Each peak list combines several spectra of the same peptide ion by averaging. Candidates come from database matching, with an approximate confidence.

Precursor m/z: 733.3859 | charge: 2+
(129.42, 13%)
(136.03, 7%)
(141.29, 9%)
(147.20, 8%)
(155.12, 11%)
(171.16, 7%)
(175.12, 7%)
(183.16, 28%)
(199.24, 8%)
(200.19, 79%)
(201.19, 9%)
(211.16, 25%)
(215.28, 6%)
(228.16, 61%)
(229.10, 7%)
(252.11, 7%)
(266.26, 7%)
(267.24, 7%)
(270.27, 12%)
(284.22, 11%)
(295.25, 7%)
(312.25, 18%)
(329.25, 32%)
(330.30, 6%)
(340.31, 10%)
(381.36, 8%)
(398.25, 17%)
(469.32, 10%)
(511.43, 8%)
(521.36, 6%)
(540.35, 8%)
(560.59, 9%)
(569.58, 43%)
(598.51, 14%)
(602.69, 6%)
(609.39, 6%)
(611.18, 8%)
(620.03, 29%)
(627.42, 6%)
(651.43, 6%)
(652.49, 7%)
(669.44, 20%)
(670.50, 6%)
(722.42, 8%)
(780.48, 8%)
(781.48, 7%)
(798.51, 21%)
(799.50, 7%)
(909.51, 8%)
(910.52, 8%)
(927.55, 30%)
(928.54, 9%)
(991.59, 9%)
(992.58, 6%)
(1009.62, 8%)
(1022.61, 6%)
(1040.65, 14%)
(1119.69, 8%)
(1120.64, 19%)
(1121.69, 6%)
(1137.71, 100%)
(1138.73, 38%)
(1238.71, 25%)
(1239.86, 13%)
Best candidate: NITPLEEASINHK (prob. 99%)
Modifications: none
Matched intensity: 73%
Backbone bonds with an ion: 10 of 12
Ion assignments: {"147.20": "y1", "200.19": "a2", "211.16": "b2-NH3", "228.16": "b2", "266.26": "y2-H2O", "267.24": "y2-NH3", "284.22": "y2", "312.25": "b3-NH3", "329.25": "b3", "381.36": "y3-NH3", "398.25": "y3", "521.36": "b5-H2O", "560.59": "y10-H2O^2", "569.58": "y10^2", "598.51": "y5", "620.03": "y11^2", "652.49": "y6-NH3", "669.44": "y6", "670.50": "y6 iso1", "798.51": "y7", "799.50": "y7 iso1", "909.51": "y8-H2O", "927.55": "y8", "928.54": "y8 iso1", "1022.61": "y9-H2O", "1040.65": "y9", "1119.69": "y10-H2O", "1120.64": "y10-NH3", "1121.69": "y10-NH3 iso1", "1137.71": "y10", "1138.73": "y10 iso1", "1238.71": "y11", "1239.86": "y11 iso1"}

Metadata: Biological source: Zea mays. Fragmentation was done with HCD. Fragment tolerance: 0.5 m/z.